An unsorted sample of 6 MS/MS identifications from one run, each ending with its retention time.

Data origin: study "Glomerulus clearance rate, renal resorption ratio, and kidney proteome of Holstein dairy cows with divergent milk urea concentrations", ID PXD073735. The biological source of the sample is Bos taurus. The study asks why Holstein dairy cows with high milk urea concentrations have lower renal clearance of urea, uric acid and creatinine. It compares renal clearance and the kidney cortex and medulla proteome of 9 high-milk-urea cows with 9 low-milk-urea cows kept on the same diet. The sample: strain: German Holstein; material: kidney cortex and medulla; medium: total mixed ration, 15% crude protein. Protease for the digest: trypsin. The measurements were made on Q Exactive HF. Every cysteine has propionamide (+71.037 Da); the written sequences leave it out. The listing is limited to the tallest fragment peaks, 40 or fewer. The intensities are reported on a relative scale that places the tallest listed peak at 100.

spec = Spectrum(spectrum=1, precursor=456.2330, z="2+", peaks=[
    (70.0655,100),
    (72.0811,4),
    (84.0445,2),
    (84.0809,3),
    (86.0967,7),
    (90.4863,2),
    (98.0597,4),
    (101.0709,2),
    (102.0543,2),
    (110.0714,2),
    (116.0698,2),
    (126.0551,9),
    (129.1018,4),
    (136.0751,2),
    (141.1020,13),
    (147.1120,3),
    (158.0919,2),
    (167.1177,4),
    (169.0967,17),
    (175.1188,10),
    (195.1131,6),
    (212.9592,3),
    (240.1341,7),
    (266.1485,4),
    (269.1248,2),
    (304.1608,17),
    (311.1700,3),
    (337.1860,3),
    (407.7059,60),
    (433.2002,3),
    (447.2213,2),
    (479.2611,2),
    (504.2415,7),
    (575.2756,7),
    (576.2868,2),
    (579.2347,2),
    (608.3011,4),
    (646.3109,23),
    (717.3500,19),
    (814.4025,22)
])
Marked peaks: 70.0655 [imm P], 84.0445 [imm E-H2O], 102.0543 [imm E], 141.1020 [int(PA-CO)], 158.0919 [y1-NH3], 167.1177 [a2], 169.0967 [int(PA)], 175.1188 [y1], 195.1131 [b2], 240.1341 [int(PAA)], 266.1485 [b3], 304.1608 [y2], 311.1700 [int(PAAA)], 337.1860 [b4], 407.7059 [y8++], 433.2002 [y3], 447.2213 [prec-H2O++], 479.2611 [b6], 504.2415 [y4], 575.2756 [y5], 608.3011 [b7], 646.3109 [y6], 717.3500 [y7], 814.4025 [y8]
Best match: PPAAAAEER (99%)
Recorded at 27.9 min

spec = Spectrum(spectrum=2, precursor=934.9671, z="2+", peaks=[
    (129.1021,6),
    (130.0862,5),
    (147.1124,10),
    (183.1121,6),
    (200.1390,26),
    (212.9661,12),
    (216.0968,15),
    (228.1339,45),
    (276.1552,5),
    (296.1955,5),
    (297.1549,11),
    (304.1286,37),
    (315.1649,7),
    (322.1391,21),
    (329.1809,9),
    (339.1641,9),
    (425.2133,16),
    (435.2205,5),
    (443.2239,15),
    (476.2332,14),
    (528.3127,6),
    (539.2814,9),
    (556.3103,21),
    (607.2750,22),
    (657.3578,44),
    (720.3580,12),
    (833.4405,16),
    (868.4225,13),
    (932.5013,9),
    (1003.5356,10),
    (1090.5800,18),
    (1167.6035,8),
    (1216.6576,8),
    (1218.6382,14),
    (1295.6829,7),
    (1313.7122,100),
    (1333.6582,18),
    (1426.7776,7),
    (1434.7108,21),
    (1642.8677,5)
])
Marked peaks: 129.1021 [y1-H2O], 130.0862 [y1-NH3], 147.1124 [y1], 216.0968 [int(GAS)], 276.1552 [y2], 304.1286 [b3-H2O], 322.1391 [b3], 329.1809 [int(ASAV)], 435.2205 [b4], 476.2332 [y4], 607.2750 [y5], 720.3580 [y6], 833.4405 [y7], 932.5013 [y8], 1090.5800 [y10], 1218.6382 [y12], 1333.6582 [y13], 1434.7108 [y14]
Best match: SSFLTDGASAVLIMAEEK (99%)
Recorded at 82.8 min

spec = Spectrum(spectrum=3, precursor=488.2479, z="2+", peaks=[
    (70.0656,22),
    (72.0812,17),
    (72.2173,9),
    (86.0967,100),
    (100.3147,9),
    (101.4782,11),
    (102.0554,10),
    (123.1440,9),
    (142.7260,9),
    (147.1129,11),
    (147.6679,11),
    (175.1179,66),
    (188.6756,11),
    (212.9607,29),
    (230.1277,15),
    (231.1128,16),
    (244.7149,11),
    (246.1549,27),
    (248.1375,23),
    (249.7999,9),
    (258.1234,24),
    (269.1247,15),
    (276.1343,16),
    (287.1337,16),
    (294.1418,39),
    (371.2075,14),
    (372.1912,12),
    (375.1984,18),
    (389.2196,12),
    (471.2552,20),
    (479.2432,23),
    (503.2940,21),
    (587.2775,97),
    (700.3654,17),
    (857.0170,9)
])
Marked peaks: 70.0656 [imm P], 86.0967 [imm L/I], 102.0554 [imm E], 175.1179 [y1], 246.1549 [y2], 248.1375 [a2], 258.1234 [b2-H2O], 276.1343 [b2], 294.1418 [y5++], 371.2075 [b3-H2O], 372.1912 [b3-NH3], 375.1984 [y3], 389.2196 [b3], 479.2432 [prec-H2O++], 587.2775 [y5], 700.3654 [y6]
Best match: QFLPDEAR (98%)
Recorded at 39.0 min

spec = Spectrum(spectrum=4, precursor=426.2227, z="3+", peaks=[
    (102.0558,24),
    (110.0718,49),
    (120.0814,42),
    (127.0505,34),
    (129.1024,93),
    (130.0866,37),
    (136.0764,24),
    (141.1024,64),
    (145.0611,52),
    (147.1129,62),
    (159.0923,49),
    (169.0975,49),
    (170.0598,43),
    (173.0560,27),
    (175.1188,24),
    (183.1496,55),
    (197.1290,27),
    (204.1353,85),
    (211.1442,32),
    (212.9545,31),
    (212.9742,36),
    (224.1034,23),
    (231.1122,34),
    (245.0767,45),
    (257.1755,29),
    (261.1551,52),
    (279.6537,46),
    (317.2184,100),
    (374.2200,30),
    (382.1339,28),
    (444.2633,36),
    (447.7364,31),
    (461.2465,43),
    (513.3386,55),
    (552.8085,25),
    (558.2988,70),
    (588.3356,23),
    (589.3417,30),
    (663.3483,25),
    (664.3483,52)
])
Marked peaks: 110.0718 [imm H], 129.1024 [y1-H2O], 130.0866 [y1-NH3], 145.0611 [a2], 147.1129 [y1], 173.0560 [b2], 204.1353 [y2], 257.1755 [y5++], 317.2184 [y3], 382.1339 [int(HQ[Deamidated]D)], 447.7364 [y8++], 513.3386 [y5], 552.8085 [y10++]
Best match: DGPLHQ[Deamidated]DPVLGK (95%)
Recorded at 42.8 min

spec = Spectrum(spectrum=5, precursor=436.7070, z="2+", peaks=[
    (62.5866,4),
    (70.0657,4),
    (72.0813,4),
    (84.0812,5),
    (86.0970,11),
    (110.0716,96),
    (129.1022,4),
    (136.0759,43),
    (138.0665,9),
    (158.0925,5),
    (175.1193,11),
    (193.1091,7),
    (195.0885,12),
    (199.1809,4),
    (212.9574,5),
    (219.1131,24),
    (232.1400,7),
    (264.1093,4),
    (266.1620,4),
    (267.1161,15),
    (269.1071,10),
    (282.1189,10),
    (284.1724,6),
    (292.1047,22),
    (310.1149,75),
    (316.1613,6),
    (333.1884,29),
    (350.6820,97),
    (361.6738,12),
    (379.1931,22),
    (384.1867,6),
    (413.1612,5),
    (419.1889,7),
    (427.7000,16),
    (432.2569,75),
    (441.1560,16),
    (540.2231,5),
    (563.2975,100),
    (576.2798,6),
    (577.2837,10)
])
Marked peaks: 72.0813 [imm V], 110.0716 [imm H], 158.0925 [y1-NH3], 175.1193 [y1], 195.0885 [int(GH)], 232.1400 [y2], 269.1071 [int(HM)], 282.1189 [a3], 292.1047 [b3-H2O], 310.1149 [b3], 316.1613 [y3-NH3], 333.1884 [y3], 350.6820 [y6++], 379.1931 [y7++], 413.1612 [a4], 427.7000 [prec-H2O++], 432.2569 [y4], 441.1560 [b4], 540.2231 [b5], 563.2975 [y5]
Best match: DGHMVTGR (99%)
Recorded at 13.6 min

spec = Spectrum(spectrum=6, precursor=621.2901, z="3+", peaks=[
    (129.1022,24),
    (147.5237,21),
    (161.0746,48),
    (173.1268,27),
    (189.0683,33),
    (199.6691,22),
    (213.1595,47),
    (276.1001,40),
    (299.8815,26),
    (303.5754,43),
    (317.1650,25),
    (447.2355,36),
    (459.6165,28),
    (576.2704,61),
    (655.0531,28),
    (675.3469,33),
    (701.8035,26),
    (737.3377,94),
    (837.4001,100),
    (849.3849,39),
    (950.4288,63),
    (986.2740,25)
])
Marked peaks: 161.0746 [a2], 189.0683 [b2], 276.1001 [b3], 576.2704 [y5], 737.3377 [y13++], 837.4001 [y15++], 849.3849 [y7], 950.4288 [y8]
Best match: GMSLASDHLTCVENASR (99%)
Recorded at 46.8 min